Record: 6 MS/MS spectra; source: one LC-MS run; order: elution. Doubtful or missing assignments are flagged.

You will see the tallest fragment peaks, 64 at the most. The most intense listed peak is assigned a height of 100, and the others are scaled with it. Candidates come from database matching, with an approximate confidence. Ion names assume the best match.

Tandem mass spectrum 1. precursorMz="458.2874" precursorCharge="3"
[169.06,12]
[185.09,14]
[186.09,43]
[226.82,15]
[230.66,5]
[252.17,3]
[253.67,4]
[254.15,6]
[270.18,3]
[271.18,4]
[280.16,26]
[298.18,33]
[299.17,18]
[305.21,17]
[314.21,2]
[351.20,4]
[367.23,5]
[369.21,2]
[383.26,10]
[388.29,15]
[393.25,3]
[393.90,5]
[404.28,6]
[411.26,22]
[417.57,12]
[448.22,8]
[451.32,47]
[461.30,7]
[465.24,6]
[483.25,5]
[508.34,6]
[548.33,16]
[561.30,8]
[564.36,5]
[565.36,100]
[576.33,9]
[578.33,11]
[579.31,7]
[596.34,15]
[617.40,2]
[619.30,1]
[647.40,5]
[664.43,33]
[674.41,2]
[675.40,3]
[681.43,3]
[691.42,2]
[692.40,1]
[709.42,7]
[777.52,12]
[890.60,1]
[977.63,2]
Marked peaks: 451.32 y1; 565.36 y2; 664.43 y3; 777.52 y4; 890.60 y5; 977.63 y6; 186.09 b2; 299.17 b3; 483.25 b5; 596.34 b6; 709.42 b7; 548.33 y2-NH3; 647.40 y3-NH3; 169.06 b2-NH3; 465.24 b5-H2O; 578.33 b6-H2O; 579.31 b6-NH3; 691.42 b7-H2O; 692.40 b7-NH3; 271.18 a3; 681.43 a7; 185.09 int. PS; 280.16 int. IPS-H2O; 298.18 int. IPS; 314.21 int. SIL; 411.26 int. IPSI; 305.21 whole tag
Sequences that fit:
- ANIPSILVNK(tmtpro) [85%]
- ANIPSIIVNK(tmtpro) [10%]
Leucine and isoleucine cannot be told apart here.
Elemental formula: C56[13C]7H110N14[15N]2O17 | Cleavages seen: 8 of 9

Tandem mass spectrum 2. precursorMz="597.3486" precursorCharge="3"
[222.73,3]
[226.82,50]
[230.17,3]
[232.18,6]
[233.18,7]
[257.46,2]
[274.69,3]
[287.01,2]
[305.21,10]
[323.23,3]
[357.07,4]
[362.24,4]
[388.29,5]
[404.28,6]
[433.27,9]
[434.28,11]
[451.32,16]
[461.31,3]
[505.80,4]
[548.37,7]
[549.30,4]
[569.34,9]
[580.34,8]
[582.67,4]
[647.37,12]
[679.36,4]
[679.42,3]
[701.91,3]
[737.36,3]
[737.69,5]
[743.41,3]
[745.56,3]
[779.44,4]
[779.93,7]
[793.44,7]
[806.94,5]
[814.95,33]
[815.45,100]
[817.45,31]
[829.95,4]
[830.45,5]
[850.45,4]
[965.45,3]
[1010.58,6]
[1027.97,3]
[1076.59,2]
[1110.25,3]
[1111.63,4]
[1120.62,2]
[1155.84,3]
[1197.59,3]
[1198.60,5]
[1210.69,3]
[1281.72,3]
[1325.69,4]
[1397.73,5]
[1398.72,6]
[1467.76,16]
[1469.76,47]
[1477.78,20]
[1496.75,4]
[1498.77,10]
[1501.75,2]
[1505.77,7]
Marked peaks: 451.32 y1; 1010.58 y6; 505.80 y6++; 1111.63 y7; 1210.69 y8; 1281.72 y9; 362.24 b1; 580.34 b3; 679.42 b4; 305.21 whole tag
Sequences that fit:
- (tmtpro)-GFAVTPPELTK(tmtpro) with a sodium ion in place of a proton (+21.982 Da); the site is not settled [40%]

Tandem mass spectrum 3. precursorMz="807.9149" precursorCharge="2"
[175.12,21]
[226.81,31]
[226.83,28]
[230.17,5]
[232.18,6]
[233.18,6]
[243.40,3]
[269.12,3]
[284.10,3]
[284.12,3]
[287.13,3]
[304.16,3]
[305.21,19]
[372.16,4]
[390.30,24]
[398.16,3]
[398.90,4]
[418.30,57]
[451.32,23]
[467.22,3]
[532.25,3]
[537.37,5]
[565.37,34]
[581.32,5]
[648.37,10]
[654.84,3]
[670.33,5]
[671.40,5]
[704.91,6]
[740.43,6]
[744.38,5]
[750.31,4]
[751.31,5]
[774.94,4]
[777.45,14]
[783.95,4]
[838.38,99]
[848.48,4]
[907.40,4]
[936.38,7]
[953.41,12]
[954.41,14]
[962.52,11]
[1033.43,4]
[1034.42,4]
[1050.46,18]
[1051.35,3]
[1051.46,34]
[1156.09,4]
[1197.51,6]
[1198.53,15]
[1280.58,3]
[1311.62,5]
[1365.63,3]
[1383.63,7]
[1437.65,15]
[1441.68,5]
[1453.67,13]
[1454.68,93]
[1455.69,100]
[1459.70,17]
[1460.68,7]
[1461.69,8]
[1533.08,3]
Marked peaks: 175.12 y1; 304.16 y2; 467.22 y3; 838.38 y6; 953.41 y7; 1050.46 y8; 418.30 b1; 565.37 b2; 777.45 b4; 848.48 b5; 962.52 b6; 287.13 y2-NH3; 750.31 y5-NH3; 936.38 y7-NH3; 1033.43 y8-NH3; 390.30 a1; 537.37 a2; 284.12 int. PN(deam)A; 372.16 int. ANW; 398.16 int. PN(deam)AN; 305.21 whole tag; 954.41 y7 13C; 1034.42 y8-NH3 13C
Sequences that fit:
- (tmtpro)-LFPN(deam)ANWYER [99%]
Elemental formula: C70[13C]7H108N16[15N]2O20 | Cleavages seen: 9 of 9

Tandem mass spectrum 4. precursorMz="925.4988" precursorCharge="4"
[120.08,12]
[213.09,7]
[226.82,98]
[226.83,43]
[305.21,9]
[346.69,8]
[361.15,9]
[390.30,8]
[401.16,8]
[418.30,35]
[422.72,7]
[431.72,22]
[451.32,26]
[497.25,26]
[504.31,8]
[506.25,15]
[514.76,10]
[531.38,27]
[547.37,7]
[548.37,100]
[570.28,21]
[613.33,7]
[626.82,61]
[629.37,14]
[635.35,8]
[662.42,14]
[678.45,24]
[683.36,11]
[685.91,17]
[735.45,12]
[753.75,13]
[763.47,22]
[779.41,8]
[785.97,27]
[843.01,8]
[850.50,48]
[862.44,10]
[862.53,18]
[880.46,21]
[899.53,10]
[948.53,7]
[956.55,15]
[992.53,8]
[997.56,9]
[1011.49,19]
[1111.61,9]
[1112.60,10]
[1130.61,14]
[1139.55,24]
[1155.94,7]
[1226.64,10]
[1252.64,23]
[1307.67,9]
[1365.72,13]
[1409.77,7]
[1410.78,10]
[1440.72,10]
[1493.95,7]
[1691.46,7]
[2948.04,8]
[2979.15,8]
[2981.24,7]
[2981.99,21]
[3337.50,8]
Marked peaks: 451.32 y1; 629.37 y6++; 685.91 y7++; 735.45 y8++; 785.97 y9++; 899.53 y11++; 956.55 y12++; 753.75 y15+++; 418.30 b1; 531.38 b2; 678.45 b3; 850.50 b5; 997.56 b6; 1111.61 b7; 1226.64 b8; 1440.72 b10; 390.30 a1; 120.08 imm. F; 305.21 whole tag
Sequences that fit:
- (tmtpro)-ILFGDFNN(deam)VDPSYNNLTVLDDSGK(tmtpro)K(tmtpro) [55%]
- (tmtpro)-ILFGDFN(deam)NVDPSYNNLTVLDDSGK(tmtpro)K(tmtpro) [30%]
- (tmtpro)-ILFGDFNNVDPSYN(deam)NLTVLDDSGK(tmtpro)K(tmtpro) [5%]
The fragments leave the site open.

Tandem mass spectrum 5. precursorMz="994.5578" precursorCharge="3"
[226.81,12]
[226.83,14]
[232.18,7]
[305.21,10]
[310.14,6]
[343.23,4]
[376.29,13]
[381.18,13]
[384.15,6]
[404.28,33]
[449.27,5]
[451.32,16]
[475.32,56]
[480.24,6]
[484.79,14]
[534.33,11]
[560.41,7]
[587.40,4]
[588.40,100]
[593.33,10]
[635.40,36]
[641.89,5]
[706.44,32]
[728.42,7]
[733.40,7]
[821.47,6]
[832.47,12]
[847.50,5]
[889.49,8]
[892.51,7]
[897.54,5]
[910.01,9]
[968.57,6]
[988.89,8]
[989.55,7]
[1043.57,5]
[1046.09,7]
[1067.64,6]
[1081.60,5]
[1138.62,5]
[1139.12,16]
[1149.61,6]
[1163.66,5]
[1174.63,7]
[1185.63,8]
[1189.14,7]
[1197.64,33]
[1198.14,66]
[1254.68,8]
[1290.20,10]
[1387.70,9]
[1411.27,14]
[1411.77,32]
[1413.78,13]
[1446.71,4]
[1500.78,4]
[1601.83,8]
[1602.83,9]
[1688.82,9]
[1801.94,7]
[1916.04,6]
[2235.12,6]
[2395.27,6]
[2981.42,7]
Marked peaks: 451.32 y1; 635.40 y3; 706.44 y4; 821.47 y5; 892.51 y6; 1163.66 y9; 1387.70 y11; 1500.78 y12; 1601.83 y13; 1801.94 y15; 1197.64 y21++; 404.28 b1; 475.32 b2; 588.40 b3; 897.54 b6; 968.57 b7; 1067.64 b8; 376.29 a1; 560.41 a3; 988.89 prec-NH3+++; 310.14 int. PPD; 381.18 int. PPDA; 480.24 int. PPDAV; 593.33 int. PPDAVL; 305.21 whole tag; 1198.14 y21++ 13C; 1602.83 y13 13C
Sequences that fit:
- (tmtpro)-VALPPDAVLTVTLSDASLADAPSK(tmtpro), carrying a sodium ion in place of a proton (+21.982 Da) at an undetermined site [90%]

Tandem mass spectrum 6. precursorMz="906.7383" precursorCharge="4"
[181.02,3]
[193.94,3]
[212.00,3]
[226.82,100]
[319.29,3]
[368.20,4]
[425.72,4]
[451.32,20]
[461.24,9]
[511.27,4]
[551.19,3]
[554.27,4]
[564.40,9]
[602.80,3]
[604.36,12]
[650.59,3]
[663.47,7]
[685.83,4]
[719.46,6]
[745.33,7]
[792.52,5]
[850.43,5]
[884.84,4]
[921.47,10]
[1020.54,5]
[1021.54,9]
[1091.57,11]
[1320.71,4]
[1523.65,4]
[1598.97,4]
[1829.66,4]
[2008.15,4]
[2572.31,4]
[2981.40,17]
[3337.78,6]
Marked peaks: 451.32 y1; 564.40 y2; 663.47 y3; 792.52 y4; 604.36 b3; 850.43 b5; 921.47 b6; 1020.54 b7; 1091.57 b8
Sequences that fit:
- (tmtpro)-AEVMDAVAPGGLGGTYAGN(deam)PIAC(cam)VAALEVLK(tmtpro) [85%]
Elemental formula: C148[13C]14H265N35[15N]4O49S2 | Cleavages seen: 9 of 30

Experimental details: The enzyme used for digestion was trypsin. Data acquired on Orbitrap Fusion Lumos.